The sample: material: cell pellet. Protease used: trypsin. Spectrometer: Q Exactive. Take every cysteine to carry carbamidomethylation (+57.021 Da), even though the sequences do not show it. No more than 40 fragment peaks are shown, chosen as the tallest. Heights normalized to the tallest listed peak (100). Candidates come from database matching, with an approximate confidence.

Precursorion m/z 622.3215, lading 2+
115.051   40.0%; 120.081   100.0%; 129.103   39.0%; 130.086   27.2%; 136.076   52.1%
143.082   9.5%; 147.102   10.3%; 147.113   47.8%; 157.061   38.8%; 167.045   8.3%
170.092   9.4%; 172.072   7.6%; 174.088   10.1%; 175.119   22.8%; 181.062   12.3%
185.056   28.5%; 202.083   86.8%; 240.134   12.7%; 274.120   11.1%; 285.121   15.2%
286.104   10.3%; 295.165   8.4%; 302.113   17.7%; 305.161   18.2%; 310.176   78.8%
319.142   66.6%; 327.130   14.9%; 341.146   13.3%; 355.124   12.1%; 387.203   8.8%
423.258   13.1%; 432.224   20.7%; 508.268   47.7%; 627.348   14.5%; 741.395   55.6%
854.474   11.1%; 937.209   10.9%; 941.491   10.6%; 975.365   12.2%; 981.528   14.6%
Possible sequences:
- SNTSINGFIYK	99%
Modified residues: none
Share of listed intensity explained: 66%
Bonds covered: 8 of 10
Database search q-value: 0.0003
Protein match: Uncharacterized protein (HMPREF9195_01543, A0AA87TEK3)
Stretches of unproven order: S1-N2, G7-F8
Interpreted peaks:
immonium F	120.081
y1-H2O	129.103
y1-NH3	130.086
immonium Y	136.076
y1	147.113
NG internal	172.072
a2	174.088
b2-NH3	185.056
b2	202.083
b3-H2O	285.121
b3-NH3	286.104
y2	310.176
NGF internal	319.142
y3	423.258
INGF internal	432.224
y5	627.348
y6	741.395
y7	854.474
y8	941.491